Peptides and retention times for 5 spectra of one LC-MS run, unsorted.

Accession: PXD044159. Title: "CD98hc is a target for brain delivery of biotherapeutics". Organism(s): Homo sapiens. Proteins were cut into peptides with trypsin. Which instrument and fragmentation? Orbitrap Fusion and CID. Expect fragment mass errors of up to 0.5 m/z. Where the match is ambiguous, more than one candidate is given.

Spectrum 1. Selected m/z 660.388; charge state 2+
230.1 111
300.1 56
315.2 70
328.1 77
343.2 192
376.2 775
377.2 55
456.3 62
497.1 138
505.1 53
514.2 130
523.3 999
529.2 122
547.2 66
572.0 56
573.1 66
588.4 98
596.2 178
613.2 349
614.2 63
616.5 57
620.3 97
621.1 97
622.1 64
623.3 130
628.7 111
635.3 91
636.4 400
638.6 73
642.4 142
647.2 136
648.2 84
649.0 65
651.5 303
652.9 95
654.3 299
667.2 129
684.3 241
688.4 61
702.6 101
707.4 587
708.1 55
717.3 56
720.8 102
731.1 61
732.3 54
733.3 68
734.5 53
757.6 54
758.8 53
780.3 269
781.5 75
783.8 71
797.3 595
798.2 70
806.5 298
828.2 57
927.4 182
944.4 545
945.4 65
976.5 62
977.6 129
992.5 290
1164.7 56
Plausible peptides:
1. GGNVWVALFK[+229.1629] (confident)
Ions assigned:
y(1): 376.2
y(2): 523.3
y(3): 636.4
y(4): 707.4
y(5): 806.5
y(6): 992.5
b(4): 328.1
b(5): 514.2
b(6): 613.2
b(7): 684.3
b(8): 797.3
b(9): 944.4
b(6)-NH3: 596.2
b(7)-NH3: 667.2
b(8)-NH3: 780.3
b(9)-NH3: 927.4
a(4): 300.1
b(5)-NH3 or y(6)(2+): 497.1
precursor-H2O(2+): 651.5
y(1) iso1: 377.2
b(6) iso1: 614.2
b(8)-NH3 iso1: 781.5
b(8) iso1: 798.2
b(9) iso1: 945.4
RT: 148.1 min

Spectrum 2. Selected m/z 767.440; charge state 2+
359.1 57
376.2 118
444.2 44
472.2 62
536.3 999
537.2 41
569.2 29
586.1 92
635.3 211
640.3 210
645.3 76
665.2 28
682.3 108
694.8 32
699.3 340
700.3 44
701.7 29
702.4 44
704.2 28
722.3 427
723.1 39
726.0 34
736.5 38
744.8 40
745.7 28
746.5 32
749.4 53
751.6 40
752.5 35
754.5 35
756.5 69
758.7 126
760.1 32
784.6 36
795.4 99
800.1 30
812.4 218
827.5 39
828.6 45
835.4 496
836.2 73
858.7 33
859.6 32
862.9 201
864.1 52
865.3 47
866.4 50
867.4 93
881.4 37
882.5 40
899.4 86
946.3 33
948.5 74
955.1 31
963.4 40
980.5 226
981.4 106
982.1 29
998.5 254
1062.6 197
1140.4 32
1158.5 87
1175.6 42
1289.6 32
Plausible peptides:
1. MININILSVC[+57.0215]K[+229.1629] (confident)
Ions assigned:
y(1): 376.2
y(2): 536.3
y(3): 635.3
y(4): 722.3
y(5): 835.4
y(6): 948.5
y(7): 1062.6
y(8): 1175.6
y(9)(2+): 645.3
b(4): 472.2
b(5): 586.1
b(6): 699.3
b(7): 812.4
b(8): 899.4
b(9): 998.5
b(10): 1158.5
y(4)-H2O: 704.2
b(5)-NH3: 569.2
b(6)-NH3: 682.3
b(7)-NH3: 795.4
b(8)-H2O: 881.4
b(8)-NH3: 882.5
b(9)-H2O: 980.5
a(4): 444.2
y(2) iso1: 537.2
b(6) iso1: 700.3
b(9)-H2O iso1: 981.4
RT: 140.4 min

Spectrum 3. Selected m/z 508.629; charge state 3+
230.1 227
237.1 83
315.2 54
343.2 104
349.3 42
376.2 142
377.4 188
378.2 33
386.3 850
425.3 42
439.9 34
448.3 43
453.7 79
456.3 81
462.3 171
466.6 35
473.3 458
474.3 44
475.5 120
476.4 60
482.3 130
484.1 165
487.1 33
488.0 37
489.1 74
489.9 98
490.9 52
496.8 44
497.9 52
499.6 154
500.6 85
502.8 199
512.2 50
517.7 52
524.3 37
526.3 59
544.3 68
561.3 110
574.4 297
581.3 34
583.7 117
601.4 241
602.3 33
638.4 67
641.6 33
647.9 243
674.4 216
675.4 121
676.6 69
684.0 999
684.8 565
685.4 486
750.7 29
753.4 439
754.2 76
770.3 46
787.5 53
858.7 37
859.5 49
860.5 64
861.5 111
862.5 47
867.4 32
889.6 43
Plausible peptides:
1. [+229.1629]-FFGGDR[+14.0157]GAPK[+229.1629] (fairly confident)
Ions assigned:
y(1): 376.2
y(2): 473.3
y(2)(2+): 237.1
y(3): 544.3
y(4): 601.4
y(5)(2+): 386.3
y(9)(2+): 574.4
b(2): 524.3
b(3): 581.3
b(4): 638.4
b(5): 753.4
b(6)(2+): 462.3
y(2)-NH3: 456.3
a(1): 349.3
precursor-H2O(3+): 502.8
y(2) iso1: 474.3
y(4) iso1: 602.3
b(5) iso1: 754.2
RT: 59.3 min

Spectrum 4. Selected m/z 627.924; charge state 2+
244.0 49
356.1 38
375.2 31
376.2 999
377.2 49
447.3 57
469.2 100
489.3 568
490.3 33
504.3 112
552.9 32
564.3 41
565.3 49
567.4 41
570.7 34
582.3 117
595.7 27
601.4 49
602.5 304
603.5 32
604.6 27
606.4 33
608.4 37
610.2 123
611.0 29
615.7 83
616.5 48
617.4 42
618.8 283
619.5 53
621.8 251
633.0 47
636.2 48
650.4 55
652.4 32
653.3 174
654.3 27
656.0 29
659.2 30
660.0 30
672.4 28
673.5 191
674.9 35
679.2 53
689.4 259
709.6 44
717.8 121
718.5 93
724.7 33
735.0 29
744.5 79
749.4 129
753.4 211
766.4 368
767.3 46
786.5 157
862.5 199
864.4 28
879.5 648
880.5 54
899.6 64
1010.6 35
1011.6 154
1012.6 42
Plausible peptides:
1. NQLLLALLK[+229.1629] (confident)
Ions assigned:
y(1): 376.2
y(2): 489.3
y(3): 602.5
y(4): 673.5
y(5): 786.5
y(6): 899.6
b(3): 356.1
b(4): 469.2
b(5): 582.3
b(6): 653.3
b(7): 766.4
b(8): 879.5
b(5)-H2O: 564.3
b(5)-NH3: 565.3
b(7)-NH3: 749.4
b(8)-NH3: 862.5
precursor-H2O(2+): 618.8
y(1) iso1: 377.2
y(2) iso1: 490.3
y(3) iso1: 603.5
b(6) iso1: 654.3
b(7) iso1: 767.3
b(8) iso1: 880.5
RT: 158.5 min

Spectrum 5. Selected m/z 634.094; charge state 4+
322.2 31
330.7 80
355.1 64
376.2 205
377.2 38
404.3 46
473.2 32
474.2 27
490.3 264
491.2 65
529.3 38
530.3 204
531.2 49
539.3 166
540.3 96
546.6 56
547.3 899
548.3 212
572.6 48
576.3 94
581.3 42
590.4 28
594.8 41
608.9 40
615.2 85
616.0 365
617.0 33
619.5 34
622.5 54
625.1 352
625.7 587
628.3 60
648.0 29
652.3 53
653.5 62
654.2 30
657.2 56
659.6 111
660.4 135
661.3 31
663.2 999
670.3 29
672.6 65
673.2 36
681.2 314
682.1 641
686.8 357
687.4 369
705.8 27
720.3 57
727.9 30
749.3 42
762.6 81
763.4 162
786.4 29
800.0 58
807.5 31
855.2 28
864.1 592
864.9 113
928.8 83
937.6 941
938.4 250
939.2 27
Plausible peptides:
1. RFLVHDSFWALPEQFLGNK[+229.1629] (confident)
Ions assigned:
y(1): 376.2
y(2): 490.3
y(3): 547.3
y(4): 660.4
y(4)(2+): 330.7
y(5): 807.5
b(5): 653.5
b(9)(2+): 594.8
b(11)(2+): 686.8
b(13)(2+): 800.0
b(14)(2+): 864.1
b(14)(3+): 576.3
b(15)(2+): 937.6
b(15)(3+): 625.7
b(16)(3+): 663.2
b(17)(3+): 682.1
y(3)-H2O: 529.3
y(3)-NH3: 530.3
y(1) iso1: 377.2
y(2) iso1: 491.2
y(3)-NH3 iso1: 531.2
y(3) iso1: 548.3
y(4) iso1: 661.3
RT: 164.7 min